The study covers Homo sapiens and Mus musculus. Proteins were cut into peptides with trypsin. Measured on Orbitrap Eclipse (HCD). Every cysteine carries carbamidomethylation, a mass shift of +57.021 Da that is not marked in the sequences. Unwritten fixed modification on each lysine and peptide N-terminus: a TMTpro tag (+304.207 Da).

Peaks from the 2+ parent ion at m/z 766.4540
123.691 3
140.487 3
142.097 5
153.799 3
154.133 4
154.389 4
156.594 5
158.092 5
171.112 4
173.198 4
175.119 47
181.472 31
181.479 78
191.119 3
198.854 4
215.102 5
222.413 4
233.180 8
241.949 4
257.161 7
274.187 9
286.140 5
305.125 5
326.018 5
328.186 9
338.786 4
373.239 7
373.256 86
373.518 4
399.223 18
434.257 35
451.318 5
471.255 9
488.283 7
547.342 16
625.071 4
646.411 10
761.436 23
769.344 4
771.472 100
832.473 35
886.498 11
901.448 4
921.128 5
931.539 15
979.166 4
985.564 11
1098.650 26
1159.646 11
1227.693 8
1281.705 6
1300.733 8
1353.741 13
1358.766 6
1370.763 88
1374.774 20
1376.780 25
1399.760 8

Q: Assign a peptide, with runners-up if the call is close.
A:
1) ELVDAVLDVVR, probability 99%

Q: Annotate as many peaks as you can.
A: y1-NH3 158.092 | internal AV 171.112 | y1 175.119 | internal VD 215.102 | y2-NH3 257.161 | y2 274.187 | internal VDA 286.140 | internal LVD 328.186 | y3 373.256 | internal LVDA 399.223 | b1 434.257 | y4-NH3 471.255 | y4 488.283 | b2 547.342 | b3 646.411 | b4 761.436 | y7 771.472 | b5 832.473 | y8 886.498 | b6 931.539 | y9 985.564 | y10 1098.650 | b8 1159.646

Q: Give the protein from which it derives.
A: Tubulin beta-4A chain (TUBB4A, P04350, Homo sapiens), residues 111 to 121 (shared; other genes: 1).

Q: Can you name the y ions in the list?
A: y1, y2, y3, y4, y7, y8, y9 and y10.